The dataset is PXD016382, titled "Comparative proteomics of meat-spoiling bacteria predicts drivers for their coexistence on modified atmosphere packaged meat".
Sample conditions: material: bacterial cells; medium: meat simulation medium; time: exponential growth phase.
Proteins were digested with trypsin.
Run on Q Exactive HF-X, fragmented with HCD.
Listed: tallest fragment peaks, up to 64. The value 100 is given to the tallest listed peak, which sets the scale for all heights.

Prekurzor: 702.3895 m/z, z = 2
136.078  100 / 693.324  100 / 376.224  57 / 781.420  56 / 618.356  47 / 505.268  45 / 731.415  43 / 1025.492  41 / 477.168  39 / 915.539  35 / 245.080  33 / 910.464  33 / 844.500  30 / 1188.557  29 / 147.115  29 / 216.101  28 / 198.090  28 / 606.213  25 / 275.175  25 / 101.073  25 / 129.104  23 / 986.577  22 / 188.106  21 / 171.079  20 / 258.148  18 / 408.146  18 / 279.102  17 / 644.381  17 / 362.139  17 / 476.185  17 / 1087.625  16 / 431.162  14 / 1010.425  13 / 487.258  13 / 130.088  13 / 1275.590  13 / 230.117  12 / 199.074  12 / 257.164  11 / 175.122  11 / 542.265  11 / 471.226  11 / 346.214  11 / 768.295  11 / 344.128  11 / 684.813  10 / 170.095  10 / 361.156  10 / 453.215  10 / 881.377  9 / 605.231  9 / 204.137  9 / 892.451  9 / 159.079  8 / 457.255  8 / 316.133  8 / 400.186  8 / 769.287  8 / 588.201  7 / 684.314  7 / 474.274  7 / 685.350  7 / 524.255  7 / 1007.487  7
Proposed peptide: GTGTTAAISGLQAAGK (0.99)
Modifications: none | Theoretical neutral mass: 1402.7416 Da | Precursor error: +16.3 ppm | Matched intensity: 33% | Cleavages seen: 13 of 15 | Measured neutral mass: 1402.764 Da | Stretches of unproven order: G1-T2, G10-L11
Peak assignments:
* 147.115 = y1
* 204.137 = y2
* 275.175 = y3
* 346.214 = y4
* 474.274 = y5
* 644.381 = y7
* 731.415 = y8
* 844.500 = y9
* 915.539 = y10
* 986.577 = y11
* 1087.625 = y12
* 159.079 = b2
* 216.101 = b3
* 129.104 = y1-H2O
* 130.088 = y1-NH3
* 257.164 = y3-H2O
* 258.148 = y3-NH3
* 198.090 = b3-H2O
* 400.186 = b5-H2O
* 471.226 = b6-H2O
* 542.265 = b7-H2O
* 188.106 = a3
* 101.073 = immonium Q
Probably co-isolated: QSYDEYLETQK, 2+, precursor 702.33. Ions: y3 376.224, y4 505.268, y5 618.356, y6 781.420, y7 910.464, y8 1025.492, y9 1188.557, y10 1275.590